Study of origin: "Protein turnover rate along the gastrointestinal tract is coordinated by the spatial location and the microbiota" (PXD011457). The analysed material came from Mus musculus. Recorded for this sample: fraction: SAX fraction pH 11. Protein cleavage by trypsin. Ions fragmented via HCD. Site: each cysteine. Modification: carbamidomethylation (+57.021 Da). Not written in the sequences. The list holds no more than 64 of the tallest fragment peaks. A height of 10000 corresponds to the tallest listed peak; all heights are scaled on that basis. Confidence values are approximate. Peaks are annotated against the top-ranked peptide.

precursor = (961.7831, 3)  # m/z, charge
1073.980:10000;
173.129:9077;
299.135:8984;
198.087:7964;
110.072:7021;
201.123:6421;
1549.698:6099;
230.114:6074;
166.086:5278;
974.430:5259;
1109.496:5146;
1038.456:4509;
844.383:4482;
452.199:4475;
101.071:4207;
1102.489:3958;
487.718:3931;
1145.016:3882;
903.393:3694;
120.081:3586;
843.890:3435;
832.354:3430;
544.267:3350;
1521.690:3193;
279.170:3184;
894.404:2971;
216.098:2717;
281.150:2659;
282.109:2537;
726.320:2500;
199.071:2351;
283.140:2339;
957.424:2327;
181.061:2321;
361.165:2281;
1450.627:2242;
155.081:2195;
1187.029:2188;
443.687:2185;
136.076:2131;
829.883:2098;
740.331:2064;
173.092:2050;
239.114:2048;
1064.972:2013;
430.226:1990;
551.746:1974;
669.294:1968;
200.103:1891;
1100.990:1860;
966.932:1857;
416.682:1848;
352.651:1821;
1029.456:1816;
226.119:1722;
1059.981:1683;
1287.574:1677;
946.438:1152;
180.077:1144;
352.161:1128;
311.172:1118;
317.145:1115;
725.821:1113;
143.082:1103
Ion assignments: 101.07 is Imm-Q, 110.07 is Imm-H, 120.08 is Imm-F, 136.08 is Imm-Y, 143.08 is AA internal, 155.08 is AT-H2O internal, 166.09 is y1, 173.09 is AT internal, 173.13 is SL-CO internal, 198.09 is QS-H2O internal, 200.10 is QA internal, 201.12 is SL internal, 216.10 is QS internal, 230.11 is TQ internal, 239.11 is HT internal, 279.17 is y2, 299.14 is TQS-H2O internal, 317.15 is TQS internal, 352.65 is b6++, 416.68 is b7++, 430.23 is b4, 443.69 is b8-NH3++, 452.20 is b8++, 487.72 is b9++, 544.27 is b5, 551.75 is b10++, 725.82 is b13++, 832.35 is b7, 843.89 is b15++, 894.40 is b16++, 903.39 is b8, 946.44 is a9, 957.42 is b18-H2O++, 974.43 is b9, 1029.46 is b20-H2O++, 1038.46 is b20++, 1064.97 is b21-H2O++, 1073.98 is b21++, 1100.99 is b22-NH3++, 1102.49 is b10, 1109.50 is b22++, 1145.02 is b23++, 1187.03 is b24-NH3++, 1287.57 is b12, 1450.63 is b13, 1549.70 is b14
Hits:
- RAMANCQAAQGQYVHTGSSGAAATQSLF - confident
Mods: only the fixed ones | Calculated monoisotopic mass: 2882.3188 Da | Precursor error: +3.0 ppm | Intensity explained: 81% | Bonds covered: 18 of 27 | Protein match: Fructose-bisphosphate aldolase B (Aldob, Q91Y97) | Residues: 331-358 | Stretches of unproven order: R1-A4, G11-Q12, G17-G20, T24-S26